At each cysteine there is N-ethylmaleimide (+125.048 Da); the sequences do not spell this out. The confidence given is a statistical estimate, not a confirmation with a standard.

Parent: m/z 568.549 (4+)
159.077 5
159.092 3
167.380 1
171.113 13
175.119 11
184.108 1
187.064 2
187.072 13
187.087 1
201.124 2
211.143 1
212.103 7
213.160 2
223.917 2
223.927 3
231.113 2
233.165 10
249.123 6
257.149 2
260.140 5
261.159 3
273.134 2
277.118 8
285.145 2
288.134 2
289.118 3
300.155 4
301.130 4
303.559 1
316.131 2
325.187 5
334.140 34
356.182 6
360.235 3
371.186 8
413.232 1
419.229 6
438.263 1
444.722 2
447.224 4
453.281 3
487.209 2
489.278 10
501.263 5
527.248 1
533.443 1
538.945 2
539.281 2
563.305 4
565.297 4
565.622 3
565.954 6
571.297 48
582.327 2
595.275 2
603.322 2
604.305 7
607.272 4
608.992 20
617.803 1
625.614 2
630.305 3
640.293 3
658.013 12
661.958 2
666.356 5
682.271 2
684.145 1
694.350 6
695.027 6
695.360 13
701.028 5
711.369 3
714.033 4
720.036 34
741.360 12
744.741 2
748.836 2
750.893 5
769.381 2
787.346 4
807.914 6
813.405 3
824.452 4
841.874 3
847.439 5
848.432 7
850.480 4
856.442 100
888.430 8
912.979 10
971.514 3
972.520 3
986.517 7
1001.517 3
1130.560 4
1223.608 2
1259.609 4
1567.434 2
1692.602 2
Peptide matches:
1. IGEFLPNLKEELFHDEGKR, almost certain
Elemental formula: C103H159N27O31 | Share of listed intensity explained: 75% | Cleavages seen: 17 of 18 | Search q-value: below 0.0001 | Protein match: Golgi-specific brefeldin A-resistance guanine nucleotide exchange factor 1 (garz, A1Z8W8) | Protein positions: 1650-1668 | Neutral mass: 2270.167 Da | Order taken from the database: G17-K18
Assignments: 856.44 -> y14^2, 571.30 -> y14^3, 334.14 -> int. GEF, 720.04 -> y18^3, 608.99 -> y15^3, 171.11 -> b2, 187.07 -> int. GE, 658.01 -> y16^3, 741.36 -> y6, 175.12 -> y1, 489.28 -> y4, 233.17 -> int. FL-28, 912.98 -> y15^2, 371.19 -> y6^2, 277.12 -> int. EF, 888.43 -> y7, 986.52 -> y16^2, 604.31 -> y5, 212.10 -> int. PN, 807.91 -> y13^2, 249.12 -> int. EF-28, 694.35 -> y11^2, 419.23 -> a4, 701.03 -> y17^3, 750.89 -> y12^2, 847.44 -> y14-18^2, 159.08 -> int. GE-28, 325.19 -> int. LPN, 501.26 -> y8^2, 300.16 -> b3, 1130.56 -> y9, 447.22 -> b4, 1259.61 -> y10, 261.16 -> int. FL, 360.24 -> y3, 453.28 -> int. PNLK, 630.31 -> y10^2, 1001.52 -> y8, 711.37 -> int. PNLKEE, 582.33 -> int. PNLKE, 539.28 -> y13^3+i, 444.72 -> y7^2, 316.13 -> int. GEF-18, 538.95 -> y13^3, 211.14 -> int. LP, 184.11 -> int. PN-28

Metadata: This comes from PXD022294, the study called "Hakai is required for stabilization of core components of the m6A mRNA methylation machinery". Sample source (organism): Drosophila melanogaster. Enzyme used for proteolysis: trypsin. Acquisition details: instrument Q Exactive Plus, fragmentation HCD.